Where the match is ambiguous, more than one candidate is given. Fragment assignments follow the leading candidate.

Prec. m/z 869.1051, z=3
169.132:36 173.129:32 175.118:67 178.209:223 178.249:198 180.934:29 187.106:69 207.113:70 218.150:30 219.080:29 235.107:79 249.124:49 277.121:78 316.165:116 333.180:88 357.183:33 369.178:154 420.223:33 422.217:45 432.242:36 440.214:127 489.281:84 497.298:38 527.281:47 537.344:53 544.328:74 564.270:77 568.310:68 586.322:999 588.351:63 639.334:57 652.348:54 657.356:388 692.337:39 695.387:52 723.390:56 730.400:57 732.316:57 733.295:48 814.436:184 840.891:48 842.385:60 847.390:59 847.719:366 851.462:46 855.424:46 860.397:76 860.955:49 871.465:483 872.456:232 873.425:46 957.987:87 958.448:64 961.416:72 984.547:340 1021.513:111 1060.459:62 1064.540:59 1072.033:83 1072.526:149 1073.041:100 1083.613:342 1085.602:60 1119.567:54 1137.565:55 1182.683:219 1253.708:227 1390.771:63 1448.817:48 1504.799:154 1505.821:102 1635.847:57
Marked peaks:
ion	m/z
y1 +R	175.118
y5	489.281
y6 +V	588.351
y8 +PE	814.436
y9 +G	871.465
y10 +L	984.547
y11 +V	1083.613
y12 +V	1182.683
y13 +A	1253.708
y14 +H	1390.771
y16 +GG	1504.799
y17 +M	1635.847
y21++	1021.513
y22++ +T	1072.033
b2 +VS	187.106
b5 +FET	564.270
b7 +GA	692.337
b3-H2O	316.165
y22++ iso1	1072.526
Peptide call: VSFETGAFMMGGHAVVLGPEVGVGTR
Match probability: 99%
Other contenders: nothing close
PTMs: none; Elemental formula: C115H181N31O34S2; Matched intensity: 36%; Bond coverage: 16 of 25; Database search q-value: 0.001; Neutral mass: 2604.293 Da

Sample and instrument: Sample: Pyropia haitanensis. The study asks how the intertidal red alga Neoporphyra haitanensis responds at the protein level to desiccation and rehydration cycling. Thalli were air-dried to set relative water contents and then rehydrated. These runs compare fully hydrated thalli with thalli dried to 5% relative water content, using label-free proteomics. The sample: material: thalli; treatment: desiccation to 5% relative water content. Digestion: trypsin. Instrument: Orbitrap Fusion Lumos (fragmentation by HCD).